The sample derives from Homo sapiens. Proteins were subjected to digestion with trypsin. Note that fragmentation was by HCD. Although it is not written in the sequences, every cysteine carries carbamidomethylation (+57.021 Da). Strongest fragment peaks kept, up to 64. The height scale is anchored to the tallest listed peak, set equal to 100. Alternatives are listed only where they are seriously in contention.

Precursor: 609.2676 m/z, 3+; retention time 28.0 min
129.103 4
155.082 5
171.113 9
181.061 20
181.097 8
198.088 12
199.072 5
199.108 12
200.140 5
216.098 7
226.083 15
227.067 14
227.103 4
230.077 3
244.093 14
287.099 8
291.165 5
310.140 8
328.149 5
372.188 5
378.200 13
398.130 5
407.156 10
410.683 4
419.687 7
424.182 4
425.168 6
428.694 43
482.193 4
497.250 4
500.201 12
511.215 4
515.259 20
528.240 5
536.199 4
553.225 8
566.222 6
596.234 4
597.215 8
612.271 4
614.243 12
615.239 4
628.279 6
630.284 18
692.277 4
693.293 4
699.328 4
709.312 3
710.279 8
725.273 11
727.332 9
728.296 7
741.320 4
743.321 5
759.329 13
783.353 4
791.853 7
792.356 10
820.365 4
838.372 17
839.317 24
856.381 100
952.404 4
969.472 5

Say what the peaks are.
y(3) +GSK (291.165) | y(4) +S (378.200) | y(5) +H (515.259) | y(6) +N(deam) (630.284) | y(7) +E (759.329) | y(8) +P (856.381) | y(8)(2+) (428.694) | y(9) +L (969.472) | y(12)(2+) +GDN (628.279) | y(14)(2+) +TE (743.321) | y(15)(2+) +P (791.853) | y(15)(3+) (528.240) | b(2) +QD (244.093) | y(1)-18 (129.103) | y(5)-18 (497.250) | y(6)-18 (612.271) | y(7)-18 (741.320) | y(8)-18 (838.372) | y(8)-18(2+) (419.687) | b(2)-18 (226.083) | b(2)-17 (227.067) | b(4)-18 (424.182) | b(4)-17 (425.168) | b(5)-18 (553.225) | b(7)-18 (725.273) | b(8)-18 (839.317) | b(9)-18 (952.404) | a(2) (216.098) | int. PT-28 (171.113) | int. PT-18 (181.097) | int. PT (199.108) | int. PE (227.103) | int. DN (230.077) | int. GDN (287.099) | int. PTE-18 (310.140) | int. PTE (328.149) | int. PTEGD (500.201) | int. PEN(deam)HS (566.222) | int. PTEGDN (614.243) | y(15)(2+) M+1 (792.356)

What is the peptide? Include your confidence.
QDPTEGDNLPEN(deam)HSGSK (almost certain)